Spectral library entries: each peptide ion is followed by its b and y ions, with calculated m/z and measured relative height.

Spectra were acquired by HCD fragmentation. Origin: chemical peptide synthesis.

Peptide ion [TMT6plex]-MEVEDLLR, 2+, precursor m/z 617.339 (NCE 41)
* {175.119, 0.77} y1
* {288.203, 0.07} y2
* {361.211, 0.15} b1
* {401.287, 0.61} y3
* {490.253, 0.33} b2
* {516.314, 0.14} y4
* {589.322, 0.21} b3
* {645.357, 0.03} y5
* {718.364, 0.16} b4
* {744.425, 0.11} y6
* {833.391, 1.00} b5
* {873.468, 0.09} y7
* {946.475, 0.15} b6

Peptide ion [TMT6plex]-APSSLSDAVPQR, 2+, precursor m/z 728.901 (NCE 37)
* {175.119, 0.37} y1
* {301.207, 0.88} b1
* {303.178, 0.02} y2
* {398.260, 0.03} b2
* {400.230, 0.44} y3
* {485.292, 0.05} b3
* {499.299, 0.12} y4
* {570.336, 1.00} y5
* {572.324, 0.13} b4
* {578.801, 0.02} y11^2+
* {685.408, 0.09} b5
* {772.395, 0.11} y7
* {885.479, 0.05} y8
* {887.467, 0.47} b7
* {958.504, 0.38} b8
* {972.511, 0.07} y9
* {1057.573, 0.20} b9
* {1059.543, 0.08} y10
* {1156.596, 0.66} y11

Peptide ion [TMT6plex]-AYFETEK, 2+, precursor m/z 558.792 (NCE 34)
* {147.113, 0.69} y1
* {276.155, 0.22} y2
* {301.207, 0.24} b1
* {377.203, 0.23} y3
* {464.271, 0.43} b2
* {611.339, 0.67} b3
* {740.382, 1.00} b4
* {841.429, 0.57} b5
* {970.472, 0.44} b6

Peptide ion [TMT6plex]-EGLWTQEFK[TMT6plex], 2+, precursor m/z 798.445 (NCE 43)
* {359.213, 0.64} b1
* {376.276, 0.30} y1
* {416.234, 1.00} b2
* {523.344, 0.21} y2
* {529.318, 0.58} b3
* {652.387, 0.09} y3
* {715.398, 0.18} b4
* {780.445, 0.04} y4
* {816.445, 0.07} b5
* {881.493, 0.06} y5
* {944.504, 0.05} b6
* {1073.547, 0.02} b7

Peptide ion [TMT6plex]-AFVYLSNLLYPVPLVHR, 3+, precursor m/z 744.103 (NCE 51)
* {175.119, 0.26} y1
* {301.207, 0.36} b1
* {312.178, 0.07} y2
* {411.246, 0.07} y3
* {448.276, 0.80} b2
* {524.330, 0.04} y4
* {547.344, 1.00} b3
* {621.383, 0.20} y5
* {710.407, 0.73} b4
* {720.452, 0.02} y6
* {817.504, 0.15} y7
* {823.492, 0.16} b5
* {910.524, 0.09} b6
* {980.568, 0.05} y8
* {1024.567, 0.05} b7
* {1093.652, 0.02} y9

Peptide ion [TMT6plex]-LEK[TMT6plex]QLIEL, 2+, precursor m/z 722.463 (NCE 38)
* {261.145, 0.01} y2
* {343.254, 0.07} b1
* {472.297, 0.10} b2
* {479.310, 0.51} b4^2+
* {535.852, 1.00} b5^2+
* {592.394, 0.61} b6^2+
* {615.371, 0.01} y5
* {656.916, 0.56} b7^2+
* {829.555, 0.02} b3
* {957.613, 0.04} b4
* {972.629, 0.04} y6
* {1070.697, 0.03} b5
* {1101.672, 0.05} y7
* {1183.781, 0.01} b6

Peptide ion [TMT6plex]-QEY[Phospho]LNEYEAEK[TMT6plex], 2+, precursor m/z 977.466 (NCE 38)
* {358.229, 0.76} b1
* {376.276, 1.00} y1
* {487.271, 0.76} b2
* {505.318, 0.36} y2
* {576.355, 0.62} y3
* {705.398, 0.26} y4
* {730.301, 0.34} b3
* {843.385, 0.18} b4
* {868.461, 0.30} y5
* {957.428, 0.20} b5
* {997.504, 0.13} y6
* {1086.471, 0.21} b6
* {1111.547, 0.15} y7
* {1224.631, 0.07} y8
* {1249.534, 0.09} b7
* {1378.577, 0.11} b8
* {1449.614, 0.04} b9
* {1578.656, 0.06} b10

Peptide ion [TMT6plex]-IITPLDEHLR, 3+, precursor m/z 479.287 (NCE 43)
* {175.119, 0.35} y1
* {213.135, 0.08} y3^2+
* {288.203, 0.18} y2
* {335.169, 0.01} y5^2+
* {343.254, 1.00} b1
* {425.262, 0.24} y3
* {440.238, 0.01} y7^2+
* {456.338, 0.83} b2
* {554.305, 0.33} y4
* {557.386, 0.72} b3
* {669.331, 0.34} y5
* {782.416, 0.14} y6
* {879.468, 0.08} y7
* {882.550, 0.02} b6

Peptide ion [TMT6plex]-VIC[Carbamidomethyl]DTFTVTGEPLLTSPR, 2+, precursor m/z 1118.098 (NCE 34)
* {175.119, 0.05} y1
* {272.172, 0.15} y2
* {329.239, 1.00} b1
* {359.204, 0.14} y3
* {442.323, 0.59} b2
* {460.251, 0.11} y4
* {573.336, 0.09} y5
* {602.353, 0.15} b3
* {686.420, 0.02} y6
* {717.380, 0.81} b4
* {783.472, 0.76} y7
* {818.428, 0.20} b5
* {912.515, 0.06} y8
* {965.496, 0.20} b6
* {969.536, 0.20} y9
* {1066.544, 0.22} b7
* {1070.584, 0.31} y10
* {1165.612, 0.18} b8
* {1169.652, 0.18} y11
* {1266.660, 0.11} b9
* {1270.700, 0.24} y12
* {1323.682, 0.06} b10
* {1417.769, 0.17} y13
* {1452.724, 0.30} b11
* {1518.816, 0.37} y14
* {1633.843, 0.07} y15
* {1662.861, 0.03} b13
* {1793.874, 0.13} y16
* {1906.958, 0.10} y17

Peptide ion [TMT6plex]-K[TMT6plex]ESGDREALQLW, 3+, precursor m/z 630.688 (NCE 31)
* {205.097, 0.04} y1
* {318.181, 0.02} y2
* {488.279, 0.02} b5^2+
* {630.361, 1.00} y5
* {630.851, 0.05} b7^2+
* {722.912, 0.03} b9^2+
* {786.941, 0.17} b10^2+
* {843.483, 0.07} b11^2+
* {915.505, 0.01} y7

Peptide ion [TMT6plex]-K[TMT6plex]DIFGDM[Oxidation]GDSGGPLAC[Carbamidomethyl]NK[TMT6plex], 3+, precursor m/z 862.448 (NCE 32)
* {294.218, 0.03} b1^2+
* {325.678, 0.03} y3^2+
* {351.731, 0.62} b2^2+
* {361.197, 0.01} y4^2+
* {376.276, 0.23} y1
* {408.273, 0.16} b3^2+
* {417.739, 0.02} y5^2+
* {466.265, 0.40} y6^2+
* {481.807, 0.17} b4^2+
* {490.319, 0.32} y2
* {494.776, 0.11} y7^2+
* {510.318, 0.07} b5^2+
* {523.287, 0.03} y8^2+
* {566.803, 0.04} y9^2+
* {567.832, 1.00} b6^2+
* {587.428, 0.05} b1
* {641.349, 0.11} b7^2+
* {650.349, 0.79} y3
* {652.827, 0.01} y11^2+
* {669.860, 0.06} b8^2+
* {702.455, 0.12} b2
* {721.386, 0.67} y4
* {727.374, 0.41} b9^2+
* {770.890, 0.13} b10^2+
* {799.400, 0.11} b11^2+
* {815.539, 0.06} b3
* {827.911, 0.34} b12^2+
* {834.471, 0.11} y5
* {876.437, 0.05} b13^2+
* {931.523, 0.28} y6
* {932.979, 0.15} b14^2+
* {962.608, 0.06} b4
* {968.498, 0.08} b15^2+
* {988.545, 0.11} y7
* {1019.629, 0.02} b5
* {1045.566, 0.14} y8
* {1048.513, 0.02} b16^2+
* {1132.598, 0.19} y9
* {1134.656, 0.11} b6
* {1247.625, 0.02} y10
* {1304.647, 0.04} y11
* {1451.682, 0.02} y12
* {1453.740, 0.02} b9

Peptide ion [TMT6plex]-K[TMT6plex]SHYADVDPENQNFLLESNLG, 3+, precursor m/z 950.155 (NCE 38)
* {189.123, 0.03} y2
* {406.263, 0.07} b3^2+
* {487.795, 0.08} b4^2+
* {523.313, 0.06} b5^2+
* {580.827, 0.35} b6^2+
* {587.428, 0.05} b1
* {630.361, 0.13} b7^2+
* {632.325, 0.01} y6
* {674.460, 0.02} b2
* {687.875, 1.00} b8^2+
* {736.401, 0.02} b9^2+
* {800.922, 0.16} b10^2+
* {811.519, 0.03} b3
* {857.944, 0.08} b11^2+
* {921.973, 0.04} b12^2+
* {974.582, 0.02} b4
* {978.994, 0.06} b13^2+
* {1045.620, 0.01} b5
* {1052.529, 0.02} b14^2+
* {1160.646, 0.05} b6
* {1259.715, 0.02} b7
* {1374.742, 0.09} b8

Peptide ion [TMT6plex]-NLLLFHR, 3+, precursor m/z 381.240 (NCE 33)
* {156.593, 0.04} y2^2+
* {175.119, 0.28} y1
* {230.127, 0.05} y3^2+
* {286.669, 0.03} y4^2+
* {312.178, 0.21} y2
* {343.211, 0.03} y5^2+
* {344.213, 0.64} b1
* {457.297, 1.00} b2
* {459.246, 0.52} y3
* {570.381, 0.31} b3
* {572.330, 0.40} y4
* {683.465, 0.04} b4
* {685.414, 0.02} y5

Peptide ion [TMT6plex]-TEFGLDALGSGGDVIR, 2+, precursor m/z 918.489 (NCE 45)
* {175.119, 1.00} y1
* {288.203, 0.15} y2
* {331.218, 0.40} b1
* {387.271, 0.57} y3
* {460.260, 0.54} b2
* {502.298, 0.03} y4
* {559.320, 0.03} y5
* {607.329, 0.18} b3
* {616.341, 0.04} y6
* {664.350, 0.31} b4
* {703.373, 0.02} y7
* {760.395, 0.06} y8
* {777.434, 0.08} b5
* {873.479, 0.02} y9
* {892.461, 0.38} b6
* {944.516, 0.15} y10
* {963.498, 0.10} b7
* {1059.543, 0.01} y11